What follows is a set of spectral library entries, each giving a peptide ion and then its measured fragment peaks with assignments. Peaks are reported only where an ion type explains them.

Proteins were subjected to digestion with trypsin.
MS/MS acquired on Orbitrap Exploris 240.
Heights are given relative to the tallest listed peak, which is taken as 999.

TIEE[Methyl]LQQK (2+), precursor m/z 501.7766
129.102:60 = y1-H2O; 130.087:23 = y1-NH3; 147.113:40 = y1; 187.144:999 = a2;
197.129:38 = b2-H2O; 215.139:129 = b2; 242.150:71 = internal-LQ; 243.134:23 = internal-IE;
245.113:23 = internal-EE[Methyl]-CO; 257.161:49 = y2-H2O; 258.144:80 = y2-NH3; 273.108:55 = internal-EE[Methyl];
275.171:60 = y2; 344.181:22 = b3; 385.220:78 = y3-H2O; 386.205:78 = y3-NH3;
403.229:44 = y3; 514.249:22 = internal-EE[Methyl]LQ; 516.315:85 = y4; 659.371:84 = y5;
770.405:85 = y6-H2O; 771.394:42 = y6-NH3; 788.415:407 = y6
Confidence in the match: 0.90